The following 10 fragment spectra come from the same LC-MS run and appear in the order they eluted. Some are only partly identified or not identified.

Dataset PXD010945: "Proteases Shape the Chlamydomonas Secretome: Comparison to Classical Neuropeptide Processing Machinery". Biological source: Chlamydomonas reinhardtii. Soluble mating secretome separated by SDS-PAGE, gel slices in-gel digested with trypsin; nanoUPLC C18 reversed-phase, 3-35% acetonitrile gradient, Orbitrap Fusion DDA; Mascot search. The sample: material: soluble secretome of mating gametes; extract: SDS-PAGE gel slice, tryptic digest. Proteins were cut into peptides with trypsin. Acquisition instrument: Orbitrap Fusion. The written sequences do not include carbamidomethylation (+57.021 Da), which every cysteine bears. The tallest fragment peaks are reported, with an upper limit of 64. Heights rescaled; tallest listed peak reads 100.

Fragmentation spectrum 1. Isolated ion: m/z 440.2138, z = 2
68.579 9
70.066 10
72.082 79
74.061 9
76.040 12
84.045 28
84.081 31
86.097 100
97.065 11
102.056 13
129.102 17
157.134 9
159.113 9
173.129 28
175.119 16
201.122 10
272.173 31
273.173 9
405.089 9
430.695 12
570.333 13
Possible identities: unidentified

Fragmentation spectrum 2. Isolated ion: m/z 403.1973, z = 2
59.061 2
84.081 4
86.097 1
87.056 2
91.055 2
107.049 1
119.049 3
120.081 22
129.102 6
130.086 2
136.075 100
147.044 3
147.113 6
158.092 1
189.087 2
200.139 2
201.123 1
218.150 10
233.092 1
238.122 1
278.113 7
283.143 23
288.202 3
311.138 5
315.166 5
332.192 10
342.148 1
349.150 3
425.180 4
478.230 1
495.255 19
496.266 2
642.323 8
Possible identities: unassigned

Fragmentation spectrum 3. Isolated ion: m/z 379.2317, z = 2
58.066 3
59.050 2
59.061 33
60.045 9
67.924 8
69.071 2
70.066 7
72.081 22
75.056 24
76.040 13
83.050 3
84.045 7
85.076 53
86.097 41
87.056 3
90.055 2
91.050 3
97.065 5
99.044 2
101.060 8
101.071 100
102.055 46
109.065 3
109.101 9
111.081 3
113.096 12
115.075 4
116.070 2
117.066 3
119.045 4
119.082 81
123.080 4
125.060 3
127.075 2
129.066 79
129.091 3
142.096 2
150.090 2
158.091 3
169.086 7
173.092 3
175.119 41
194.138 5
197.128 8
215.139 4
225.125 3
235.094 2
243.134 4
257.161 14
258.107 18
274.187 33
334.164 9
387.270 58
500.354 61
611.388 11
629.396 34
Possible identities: not identified

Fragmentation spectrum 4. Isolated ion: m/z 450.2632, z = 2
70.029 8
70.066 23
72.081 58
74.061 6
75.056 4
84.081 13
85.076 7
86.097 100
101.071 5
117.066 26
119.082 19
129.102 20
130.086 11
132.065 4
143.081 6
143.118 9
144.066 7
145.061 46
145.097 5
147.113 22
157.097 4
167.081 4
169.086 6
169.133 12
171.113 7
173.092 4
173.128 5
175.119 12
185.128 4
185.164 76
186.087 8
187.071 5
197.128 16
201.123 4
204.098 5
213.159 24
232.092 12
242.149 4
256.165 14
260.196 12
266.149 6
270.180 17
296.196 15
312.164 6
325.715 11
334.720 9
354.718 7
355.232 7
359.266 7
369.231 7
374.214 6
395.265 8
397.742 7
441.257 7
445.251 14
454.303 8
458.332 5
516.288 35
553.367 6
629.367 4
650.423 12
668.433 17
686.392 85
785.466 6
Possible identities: no confident match

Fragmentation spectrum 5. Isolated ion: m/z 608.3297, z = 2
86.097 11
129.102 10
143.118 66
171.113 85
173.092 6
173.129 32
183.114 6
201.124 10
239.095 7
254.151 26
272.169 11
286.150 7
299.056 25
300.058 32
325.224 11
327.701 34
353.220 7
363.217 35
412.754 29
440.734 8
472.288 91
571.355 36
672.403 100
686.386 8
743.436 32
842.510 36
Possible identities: no reliable match

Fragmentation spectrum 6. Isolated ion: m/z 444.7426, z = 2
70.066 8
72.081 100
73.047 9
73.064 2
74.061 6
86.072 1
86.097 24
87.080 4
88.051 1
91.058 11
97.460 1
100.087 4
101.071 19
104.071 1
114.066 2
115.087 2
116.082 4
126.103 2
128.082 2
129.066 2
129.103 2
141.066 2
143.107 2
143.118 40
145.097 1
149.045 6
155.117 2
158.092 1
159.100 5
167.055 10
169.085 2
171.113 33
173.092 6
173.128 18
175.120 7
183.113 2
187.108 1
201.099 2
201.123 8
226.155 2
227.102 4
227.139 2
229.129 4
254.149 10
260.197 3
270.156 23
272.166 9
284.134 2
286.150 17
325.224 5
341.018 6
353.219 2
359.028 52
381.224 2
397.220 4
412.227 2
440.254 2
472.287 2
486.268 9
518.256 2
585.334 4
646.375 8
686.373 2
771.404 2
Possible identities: no reliable match

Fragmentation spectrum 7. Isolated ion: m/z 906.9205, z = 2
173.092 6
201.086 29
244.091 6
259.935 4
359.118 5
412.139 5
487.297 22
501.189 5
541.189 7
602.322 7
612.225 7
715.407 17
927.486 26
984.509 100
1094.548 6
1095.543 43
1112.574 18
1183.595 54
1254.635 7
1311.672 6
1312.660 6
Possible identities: none found

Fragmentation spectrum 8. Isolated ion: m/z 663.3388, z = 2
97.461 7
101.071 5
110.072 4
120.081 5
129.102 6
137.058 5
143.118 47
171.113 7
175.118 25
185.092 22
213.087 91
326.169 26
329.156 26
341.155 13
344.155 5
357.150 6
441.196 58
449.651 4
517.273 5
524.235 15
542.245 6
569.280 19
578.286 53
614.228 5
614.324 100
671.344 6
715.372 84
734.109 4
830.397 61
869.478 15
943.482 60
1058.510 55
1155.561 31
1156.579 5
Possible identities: no reliable match

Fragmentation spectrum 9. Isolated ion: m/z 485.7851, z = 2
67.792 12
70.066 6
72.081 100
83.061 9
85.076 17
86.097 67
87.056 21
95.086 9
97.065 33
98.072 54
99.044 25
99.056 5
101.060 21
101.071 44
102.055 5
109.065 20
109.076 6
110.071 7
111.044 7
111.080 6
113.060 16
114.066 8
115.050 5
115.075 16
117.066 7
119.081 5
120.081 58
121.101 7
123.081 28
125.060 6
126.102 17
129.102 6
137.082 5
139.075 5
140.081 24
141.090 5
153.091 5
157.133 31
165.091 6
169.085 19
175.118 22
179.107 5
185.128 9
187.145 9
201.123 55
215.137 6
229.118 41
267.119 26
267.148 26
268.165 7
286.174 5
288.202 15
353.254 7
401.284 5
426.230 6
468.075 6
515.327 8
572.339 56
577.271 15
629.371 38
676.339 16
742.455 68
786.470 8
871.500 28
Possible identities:
1) VELNNLIR (98%)
Cleavages seen: 7 of 7
Ion assignments:
  175.118 y(1)+ +R
  288.202 y(2)+ +I
  401.284 y(3)+ +L
  515.327 y(4)+ +N
  629.371 y(5)+ +N
  742.455 y(6)+ +L
  871.500 y(7)+ +E
  229.118 b(2)+ +VE
  201.123 a(2)+
  72.081 imm(V)
  86.097 imm(L/I)
  87.056 imm(N)
  102.055 imm(E)

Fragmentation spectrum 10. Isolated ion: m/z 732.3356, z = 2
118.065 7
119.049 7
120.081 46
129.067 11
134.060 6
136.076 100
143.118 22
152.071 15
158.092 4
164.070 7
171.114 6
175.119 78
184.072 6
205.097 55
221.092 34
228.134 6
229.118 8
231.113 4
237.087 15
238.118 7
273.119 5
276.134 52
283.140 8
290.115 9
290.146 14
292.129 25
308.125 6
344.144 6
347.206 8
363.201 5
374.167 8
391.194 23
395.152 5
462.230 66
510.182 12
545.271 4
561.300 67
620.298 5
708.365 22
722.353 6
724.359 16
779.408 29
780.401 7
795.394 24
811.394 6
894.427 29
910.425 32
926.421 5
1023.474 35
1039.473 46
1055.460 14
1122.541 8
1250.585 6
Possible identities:
1) DDEPLGEFVASER (95%)
Cleavages seen: 6 of 12
Ion assignments:
  175.119 y(1)+ +R
  391.194 y(3)+ +SE
  462.230 y(4)+ +A
  561.300 y(5)+ +V
  708.365 y(6)+ +F
  894.427 y(8)+ +GE
  158.092 y(1)-NH3+
  374.167 y(3)-NH3+
  1055.460 b(10)-H2O+
  120.081 imm(F)